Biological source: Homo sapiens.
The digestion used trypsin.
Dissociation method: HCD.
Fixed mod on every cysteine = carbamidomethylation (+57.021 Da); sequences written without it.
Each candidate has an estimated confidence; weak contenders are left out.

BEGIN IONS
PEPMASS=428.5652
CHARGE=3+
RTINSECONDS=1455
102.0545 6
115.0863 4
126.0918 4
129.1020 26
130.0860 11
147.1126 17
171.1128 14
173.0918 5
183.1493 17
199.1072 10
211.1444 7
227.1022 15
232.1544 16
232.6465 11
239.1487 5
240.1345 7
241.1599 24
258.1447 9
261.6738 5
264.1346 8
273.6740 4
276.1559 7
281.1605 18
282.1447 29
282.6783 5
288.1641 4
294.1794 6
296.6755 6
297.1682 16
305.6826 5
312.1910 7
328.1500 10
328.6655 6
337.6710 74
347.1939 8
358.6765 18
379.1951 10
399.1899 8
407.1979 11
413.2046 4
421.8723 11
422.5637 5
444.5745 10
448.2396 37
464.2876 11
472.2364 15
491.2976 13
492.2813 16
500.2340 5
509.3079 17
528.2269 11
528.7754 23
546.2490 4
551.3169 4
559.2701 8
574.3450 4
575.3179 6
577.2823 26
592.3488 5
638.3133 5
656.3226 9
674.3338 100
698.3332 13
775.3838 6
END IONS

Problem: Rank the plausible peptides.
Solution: (ac)-QKPITPETAEK, probability 0.99

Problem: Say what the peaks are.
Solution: imm. E 102.0545 | y1-H2O 129.1020 | y1-NH3 130.0860 | y1 147.1126 | internal TP-CO 171.1128 | internal TA 173.0918 | internal PI-CO 183.1493 | internal TP 199.1072 | internal PI 211.1444 | internal PE 227.1022 | y2-H2O 258.1447 | y2 276.1559 | b2-H2O 281.1605 | b2-NH3 282.1447 | internal PIT-H2O 294.1794 | b5-H2O 2+ 296.6755 | b5-NH3 2+ 297.1682 | b5 2+ 305.6826 | internal PIT 312.1910 | internal TPE 328.1500 | y6-H2O 2+ 328.6655 | y6 2+ 337.6710 | y3 347.1939 | b3-NH3 379.1951 | internal PETA 399.1899 | precursor-H2O 3+ 422.5637 | y4 448.2396 | b4-H2O 491.2976 | b4-NH3 492.2813 | b4 509.3079 | internal PETAE 528.2269 | y5-H2O 559.2701 | y5 577.2823 | b5-H2O 592.3488 | y6-H2O 656.3226 | y6 674.3338 | y7 775.3838